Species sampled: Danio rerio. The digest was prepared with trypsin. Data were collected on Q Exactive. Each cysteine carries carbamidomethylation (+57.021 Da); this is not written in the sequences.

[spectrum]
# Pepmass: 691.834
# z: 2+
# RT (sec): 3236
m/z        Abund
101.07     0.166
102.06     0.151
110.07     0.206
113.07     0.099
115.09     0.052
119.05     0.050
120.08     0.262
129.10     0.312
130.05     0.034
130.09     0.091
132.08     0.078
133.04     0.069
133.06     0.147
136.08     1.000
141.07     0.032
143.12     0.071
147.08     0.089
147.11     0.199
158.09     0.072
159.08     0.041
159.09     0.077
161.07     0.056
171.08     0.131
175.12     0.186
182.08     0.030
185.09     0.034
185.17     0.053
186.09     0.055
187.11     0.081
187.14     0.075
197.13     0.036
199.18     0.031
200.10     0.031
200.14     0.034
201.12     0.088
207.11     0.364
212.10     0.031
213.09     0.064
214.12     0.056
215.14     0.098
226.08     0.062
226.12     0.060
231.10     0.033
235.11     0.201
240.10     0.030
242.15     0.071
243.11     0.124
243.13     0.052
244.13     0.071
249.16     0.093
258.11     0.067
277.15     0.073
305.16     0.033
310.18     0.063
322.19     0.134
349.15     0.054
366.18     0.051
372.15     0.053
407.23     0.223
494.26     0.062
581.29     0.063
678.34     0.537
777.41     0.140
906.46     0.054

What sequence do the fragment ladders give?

With a charge of 2+, the precursor at m/z 691.834 amounts to 1381.653 Da as a neutral molecule.

y series, C-terminal end first, starting from the mass of water plus a proton (19.018):
y1 147.11: +128.09 = K
y2 310.18: +163.07 = Y
y3 407.23: +97.05 = P
y4 494.26: +87.03 = S
y5 581.29: +87.03 = S
y6 678.34: +97.05 = P
y7 777.41: +99.07 = V
y8 906.46: +129.05 = E
Between the last y ion and the whole peptide (MH+): 476.20 = unidentified residues

b-ion series, N-terminus onward, starting at 1.007 (a proton):
b2 235.11: +234.10 = tentatively A + Y, or F + S, or H + P, order unknown
b3 349.15: +114.04 = N

From b 349.15, y 906.46 and the neutral mass: 128.06 = Q

The steps fix [234.10]NQEVPSSPYK, where a mass stands for residues that they leave open.

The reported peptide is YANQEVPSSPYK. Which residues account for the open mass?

234.10 = YA (calculated 234.100)
Calculated mass 1381.651 Da; observed 1381.653 Da.

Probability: 99%
Fragment annotation: 136.08: immonium Y | 678.34: y6+ | 207.11: a2+ | 129.10: y1-H2O+ | 407.23: y3+ | 235.11: b2+ | 147.11: y1+ | 101.07: immonium Q | 102.06: immonium E | 777.41: y7+ | 243.11: NQ internal | 130.09: y1-NH3+ | 158.09: AN-CO internal | 258.11: QE internal | 581.29: y5+ | 310.18: y2+ | 494.26: y4+ | 186.09: AN internal | 906.46: y8+ | 349.15: b3+ | 372.15: NQE internal | 197.13: VP internal | 185.09: PS internal | 240.10: QE-H2O internal